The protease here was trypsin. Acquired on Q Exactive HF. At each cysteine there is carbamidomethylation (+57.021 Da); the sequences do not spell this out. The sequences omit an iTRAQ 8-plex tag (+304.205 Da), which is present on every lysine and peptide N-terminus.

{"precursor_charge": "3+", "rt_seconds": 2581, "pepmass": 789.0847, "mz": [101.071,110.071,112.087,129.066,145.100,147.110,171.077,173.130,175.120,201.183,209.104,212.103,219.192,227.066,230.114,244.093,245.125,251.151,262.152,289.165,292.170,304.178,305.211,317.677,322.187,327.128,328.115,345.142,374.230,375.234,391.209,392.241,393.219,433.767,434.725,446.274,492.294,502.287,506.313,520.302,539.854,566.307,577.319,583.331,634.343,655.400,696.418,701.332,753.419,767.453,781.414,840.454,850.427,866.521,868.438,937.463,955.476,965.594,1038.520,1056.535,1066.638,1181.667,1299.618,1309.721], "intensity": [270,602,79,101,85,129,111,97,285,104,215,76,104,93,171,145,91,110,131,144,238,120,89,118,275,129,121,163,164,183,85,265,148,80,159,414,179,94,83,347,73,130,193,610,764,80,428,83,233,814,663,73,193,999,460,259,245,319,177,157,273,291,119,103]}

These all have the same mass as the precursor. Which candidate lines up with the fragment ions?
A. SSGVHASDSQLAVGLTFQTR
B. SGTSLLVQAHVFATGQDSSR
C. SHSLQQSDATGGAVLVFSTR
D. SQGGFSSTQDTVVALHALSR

Answer: D
Ion types: b and y; matched: 2 for A, 3 for B, 2 for C and 23 for D.

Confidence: 99%
Peaks accounted for: {"866.52": "y8+", "767.45": "y7+", "634.34": "b4+", "781.41": "b5+", "583.33": "y5+", "110.07": "imm H", "868.44": "b6+", "696.42": "y6+", "446.27": "y4+", "520.30": "b2+", "965.59": "y9+", "1181.67": "y11+", "175.12": "y1+", "322.19": "internal-ALH", "1066.64": "y10+", "101.07": "imm Q", "392.24": "b1+", "937.46": "b7-H2O+", "955.48": "b7+", "292.17": "y5++", "753.42": "a5+", "209.10": "internal-HA", "850.43": "b6-H2O+", "577.32": "b3+", "375.23": "y3+", "1038.52": "b8-H2O+", "230.11": "internal-TQ", "345.14": "internal-TQD", "1056.54": "b8+", "244.09": "internal-QD", "262.15": "y2+", "566.31": "y5-NH3+", "327.13": "internal-TQD-H2O", "1299.62": "b10+", "251.15": "internal-LH", "1309.72": "y12+", "502.29": "b2-H2O+", "245.13": "y2-NH3+", "305.21": "cleaved tag", "433.77": "y8++", "112.09": "imm R-NH3", "212.10": "internal-TQ-H2O", "840.45": "a6+"}